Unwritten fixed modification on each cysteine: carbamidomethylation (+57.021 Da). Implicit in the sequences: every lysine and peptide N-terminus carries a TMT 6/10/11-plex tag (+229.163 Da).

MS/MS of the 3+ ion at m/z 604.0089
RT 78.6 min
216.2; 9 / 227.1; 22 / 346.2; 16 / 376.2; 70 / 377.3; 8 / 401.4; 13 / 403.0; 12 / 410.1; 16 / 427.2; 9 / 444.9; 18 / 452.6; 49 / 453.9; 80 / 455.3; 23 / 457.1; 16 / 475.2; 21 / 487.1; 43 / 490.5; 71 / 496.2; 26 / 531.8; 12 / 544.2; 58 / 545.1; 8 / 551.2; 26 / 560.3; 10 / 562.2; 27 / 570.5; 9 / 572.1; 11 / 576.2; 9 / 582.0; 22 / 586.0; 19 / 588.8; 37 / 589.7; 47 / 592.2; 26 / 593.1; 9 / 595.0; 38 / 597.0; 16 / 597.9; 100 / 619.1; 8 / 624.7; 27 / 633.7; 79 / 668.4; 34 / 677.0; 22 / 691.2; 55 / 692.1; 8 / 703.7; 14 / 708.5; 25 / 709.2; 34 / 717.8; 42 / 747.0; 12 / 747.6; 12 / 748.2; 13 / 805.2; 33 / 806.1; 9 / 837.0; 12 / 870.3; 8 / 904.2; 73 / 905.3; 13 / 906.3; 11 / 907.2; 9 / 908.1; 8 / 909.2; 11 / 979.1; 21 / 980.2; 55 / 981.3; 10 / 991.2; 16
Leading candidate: no peptide assigned
Precursor neutral mass: 1809.005 Da

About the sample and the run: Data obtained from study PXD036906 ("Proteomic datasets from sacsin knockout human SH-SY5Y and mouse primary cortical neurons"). The sample was taken from Mus musculus. Proteins were cut into peptides with trypsin. Spectra were acquired by CID fragmentation. Expect fragment mass errors of up to 0.5 m/z.